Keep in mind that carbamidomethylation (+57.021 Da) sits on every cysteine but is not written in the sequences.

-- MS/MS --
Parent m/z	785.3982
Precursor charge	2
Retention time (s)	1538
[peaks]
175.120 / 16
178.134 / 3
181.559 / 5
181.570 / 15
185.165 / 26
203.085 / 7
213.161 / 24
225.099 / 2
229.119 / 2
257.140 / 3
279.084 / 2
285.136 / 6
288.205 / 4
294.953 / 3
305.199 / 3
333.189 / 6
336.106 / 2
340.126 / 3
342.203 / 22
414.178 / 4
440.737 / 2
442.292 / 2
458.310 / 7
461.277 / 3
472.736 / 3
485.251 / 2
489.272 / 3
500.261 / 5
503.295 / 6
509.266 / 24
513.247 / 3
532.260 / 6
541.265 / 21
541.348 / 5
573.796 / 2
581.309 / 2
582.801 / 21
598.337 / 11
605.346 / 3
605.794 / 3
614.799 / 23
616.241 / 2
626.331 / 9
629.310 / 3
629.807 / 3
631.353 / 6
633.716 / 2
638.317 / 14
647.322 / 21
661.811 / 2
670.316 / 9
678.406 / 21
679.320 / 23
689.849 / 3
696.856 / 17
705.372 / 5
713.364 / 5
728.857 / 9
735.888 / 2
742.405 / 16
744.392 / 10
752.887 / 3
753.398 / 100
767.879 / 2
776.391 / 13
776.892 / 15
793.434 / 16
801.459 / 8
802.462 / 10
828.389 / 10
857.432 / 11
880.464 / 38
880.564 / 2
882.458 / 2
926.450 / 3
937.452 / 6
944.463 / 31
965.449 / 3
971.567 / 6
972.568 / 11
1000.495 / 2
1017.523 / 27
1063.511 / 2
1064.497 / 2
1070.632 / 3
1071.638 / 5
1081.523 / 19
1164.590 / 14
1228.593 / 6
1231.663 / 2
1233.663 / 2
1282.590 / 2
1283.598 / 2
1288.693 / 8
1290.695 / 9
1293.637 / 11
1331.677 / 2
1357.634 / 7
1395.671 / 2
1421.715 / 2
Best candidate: IVEFHSDHM(+15.99)K(+42.01)IR
Est. probability: 0.99
Mods: oxidation on M9 and acetylation on K10
Monoisotopic mass: 1568.7769 Da
Matched intensity: 77%
Cleavages seen: 11 of 11
Protein match: Pyruvate decarboxylase isozyme 1 (PDC1, P06169)
Protein positions: 306-317
Taxon: Saccharomyces cerevisiae
Peptide ends: one end was not made by the enzyme
Order taken from the database: none
Marked peaks: 753.398 = precursor-CH4SO++ | 880.464 = y7-CH4SO | 944.463 = y7 | 1017.523 = y8-CH4SO | 185.165 = a2 | 213.161 = b2 | 509.266 = y8-CH4SO++ | 614.799 = y9++ | 679.320 = y10++ | 342.203 = b3 | 541.265 = y8++ | 647.322 = y10-CH4SO++ | 582.801 = y9-CH4SO++ | 678.406 = y5-CH4SO | 1081.523 = y8 | 696.856 = y11-CH4SO++ | 793.434 = y6-CH4SO | 742.405 = y5 | 175.120 = y1 | 776.892 = precursor-NH3++ | 1164.590 = y9-CH4SO | 776.391 = precursor-H2O++ | 1293.637 = y10-CH4SO | 598.337 = a5 | 857.432 = y6 | 828.389 = b7 | 626.331 = b5 | 728.857 = y11++ | 670.316 = y10-H2O++ | 1357.634 = y10 | 458.310 = y3 | 937.452 = a8 | 532.260 = y8-H2O++ | 1228.593 = y9 | 541.348 = y4-CH4SO | 713.364 = b6 | 414.178 = internal-EFH | 288.205 = y2 | 340.126 = internal-HSD | 926.450 = y7-H2O | 489.272 = b4 | 965.449 = b8 | 513.247 = internal-VEFH | 472.736 = y7++ | 605.794 = y9-H2O++ | 605.346 = y4 | 461.277 = a4 | 1395.671 = b11 | 1064.497 = y8-NH3 | 1283.598 = b10 isotope | 1282.590 = b10 | 440.737 = y7-CH4SO++ | 1063.511 = y8-H2O | 1331.677 = b11-CH4SO

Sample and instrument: This sample is of Saccharomyces cerevisiae origin. Proteins were proteolysed with trypsin. Acquisition details: instrument Orbitrap Eclipse, fragmentation HCD.